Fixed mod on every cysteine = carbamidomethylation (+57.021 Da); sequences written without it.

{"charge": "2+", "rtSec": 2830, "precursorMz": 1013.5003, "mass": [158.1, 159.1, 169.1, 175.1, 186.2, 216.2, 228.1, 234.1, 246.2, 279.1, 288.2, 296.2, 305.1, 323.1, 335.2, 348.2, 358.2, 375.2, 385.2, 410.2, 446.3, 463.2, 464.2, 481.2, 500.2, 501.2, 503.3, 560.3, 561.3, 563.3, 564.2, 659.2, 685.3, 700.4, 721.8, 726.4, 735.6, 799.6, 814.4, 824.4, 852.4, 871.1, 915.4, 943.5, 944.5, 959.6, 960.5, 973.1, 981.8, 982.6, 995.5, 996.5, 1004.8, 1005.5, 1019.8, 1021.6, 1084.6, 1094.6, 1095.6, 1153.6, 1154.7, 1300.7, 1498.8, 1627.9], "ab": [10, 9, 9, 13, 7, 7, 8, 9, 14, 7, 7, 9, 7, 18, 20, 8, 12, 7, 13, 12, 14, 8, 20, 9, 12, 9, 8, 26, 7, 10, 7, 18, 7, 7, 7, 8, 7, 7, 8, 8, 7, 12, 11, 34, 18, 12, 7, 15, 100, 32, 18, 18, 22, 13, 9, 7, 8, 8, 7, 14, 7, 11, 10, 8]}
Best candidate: RLDDVNTEPLM(+15.99)YVETSK
Confidence: near certain
Modifications: oxidation on M11
Elemental formula: C86H140N22O32S
Precursor error: +6.7 ppm
Explained intensity: 30%
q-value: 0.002
Protein match: Uncharacterized protein (Tb11.39.0010, Q386X1)
Position in protein: 46-62
Measured neutral mass: 2024.986 Da
Residues whose order the peaks leave open: R1-D3, V5-T7, P9-L10, S16-K17
Matched peaks: y2 (234.1), y3 (335.2), y4 (464.2), y5 (563.3), y6 (726.4), b3 (385.2), b4 (500.2), b7 (814.4), b8 (943.5), b10 (1153.6), b11 (1300.7), y2-H2O (216.2), y4-H2O (446.3), a6 (685.3), a8 (915.4), p-H2O^2+ (1004.8), b8 13C (944.5), b10 13C (1154.7)

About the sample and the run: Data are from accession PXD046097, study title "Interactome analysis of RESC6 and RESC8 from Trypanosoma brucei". Sample: Trypanosoma brucei. Experimental condition: strain: procyclic form 29-13; material: mitochondrial extract; extract: streptavidin pulldown of biotinylated proteins; genotype: RESC6-TurboID, RESC14 RNAi. Digestion protease: trypsin. MS/MS on Orbitrap Fusion Lumos, fragmentation by HCD. Low-resolution MS/MS; allow 0.5 m/z on fragment masses.